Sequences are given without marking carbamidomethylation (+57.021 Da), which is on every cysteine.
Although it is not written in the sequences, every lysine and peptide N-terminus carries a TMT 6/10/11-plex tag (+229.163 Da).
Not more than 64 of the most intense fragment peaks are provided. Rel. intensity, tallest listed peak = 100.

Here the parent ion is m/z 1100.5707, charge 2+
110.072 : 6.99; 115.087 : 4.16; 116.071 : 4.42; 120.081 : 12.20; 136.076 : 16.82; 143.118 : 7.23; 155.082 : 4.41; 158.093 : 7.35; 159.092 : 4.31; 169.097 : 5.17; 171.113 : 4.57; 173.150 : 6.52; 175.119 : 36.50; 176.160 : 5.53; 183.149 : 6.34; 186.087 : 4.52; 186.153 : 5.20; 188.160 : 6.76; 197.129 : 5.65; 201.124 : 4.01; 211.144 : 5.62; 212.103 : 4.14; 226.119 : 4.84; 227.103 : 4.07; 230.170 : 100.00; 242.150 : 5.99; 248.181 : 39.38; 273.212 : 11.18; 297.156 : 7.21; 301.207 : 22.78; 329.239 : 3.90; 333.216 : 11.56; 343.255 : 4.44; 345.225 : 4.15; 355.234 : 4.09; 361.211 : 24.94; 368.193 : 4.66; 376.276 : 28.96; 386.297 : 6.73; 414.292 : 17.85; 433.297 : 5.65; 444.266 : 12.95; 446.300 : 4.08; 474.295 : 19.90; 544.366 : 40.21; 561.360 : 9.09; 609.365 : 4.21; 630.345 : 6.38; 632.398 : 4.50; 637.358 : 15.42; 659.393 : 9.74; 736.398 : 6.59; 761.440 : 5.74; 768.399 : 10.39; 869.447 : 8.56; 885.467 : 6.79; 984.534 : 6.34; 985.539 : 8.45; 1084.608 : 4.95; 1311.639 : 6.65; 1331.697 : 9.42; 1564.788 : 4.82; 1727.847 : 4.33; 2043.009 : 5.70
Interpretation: MLYMTPAQAVEYGLIDR
Reliability: fairly high, 90%
PTMs: only the fixed ones
Chemical formula: C96[13C]4H159N22[15N]O28S2
Monoisotopic mass: 2199.1271 Da
Mass error: -0.1 ppm
Backbone bonds with an ion: 7 of 16
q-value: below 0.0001
Species: Synechococcus elongatus
Neutral mass: 2199.127 Da
Stretches of unproven order: P6-E11, Y12-D16
Matched peaks: [(136.08, "imm. Y"), (158.09, "y1-NH3"), (175.12, "y1"), (230.17, "tag ion"), (297.16, "PAQ internal"), (333.22, "a1"), (361.21, "b1"), (368.19, "PAQA internal"), (446.30, "a2"), (474.30, "b2"), (609.37, "a3"), (637.36, "b3"), (736.40, "y6"), (768.40, "b4"), (869.45, "b5"), (1331.70, "y12")]

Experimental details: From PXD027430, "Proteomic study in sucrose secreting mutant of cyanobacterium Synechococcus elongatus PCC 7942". The specimen is from Synechococcus elongatus PCC 7942 = FACHB-805. Sample details: strain: PCC 7942. enzyme=trypsin. The instrument used was Q Exactive HF.